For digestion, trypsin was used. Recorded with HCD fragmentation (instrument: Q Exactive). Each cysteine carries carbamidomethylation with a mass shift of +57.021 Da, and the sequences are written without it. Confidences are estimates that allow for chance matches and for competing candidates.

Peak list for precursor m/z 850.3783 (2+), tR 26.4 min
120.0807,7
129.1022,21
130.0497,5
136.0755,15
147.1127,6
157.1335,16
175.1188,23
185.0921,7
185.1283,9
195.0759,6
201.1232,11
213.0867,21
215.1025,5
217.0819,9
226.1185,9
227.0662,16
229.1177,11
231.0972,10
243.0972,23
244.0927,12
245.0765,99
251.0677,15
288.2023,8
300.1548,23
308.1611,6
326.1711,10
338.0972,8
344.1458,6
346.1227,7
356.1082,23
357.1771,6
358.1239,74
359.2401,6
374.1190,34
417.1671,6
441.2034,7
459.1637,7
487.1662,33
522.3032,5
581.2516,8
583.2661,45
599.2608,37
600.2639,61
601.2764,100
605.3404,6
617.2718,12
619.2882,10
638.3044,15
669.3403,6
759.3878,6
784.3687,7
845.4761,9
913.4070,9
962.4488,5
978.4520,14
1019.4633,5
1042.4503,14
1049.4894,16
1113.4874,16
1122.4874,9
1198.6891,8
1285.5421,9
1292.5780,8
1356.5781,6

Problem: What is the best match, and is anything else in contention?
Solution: ETLDQAEEDM[Oxidation]YALR
Confidence in the match: 99%
Other candidates: none found

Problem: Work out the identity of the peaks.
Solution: 175.1188 y1, 288.2023 y2, 359.2401 y3, 522.3032 y4, 669.3403 y5, 784.3687 y6, 913.4070 y7, 1042.4503 y8, 1113.4874 y9, 1356.5781 y11, 231.0972 b2, 605.3404 y5-CH4SO, 978.4520 y8-CH4SO, 1049.4894 y9-CH4SO, 1292.5780 y11-CH4SO, 213.0867 b2-H2O, 326.1711 b3-H2O, 136.0755 imm Y

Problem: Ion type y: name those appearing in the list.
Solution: y1, y2, y3, y4, y5, y6, y7, y8, y9 and y11.

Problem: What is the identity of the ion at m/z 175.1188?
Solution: m/z 175.1188 is identified as y1, representing the last residue (R), charge 1+.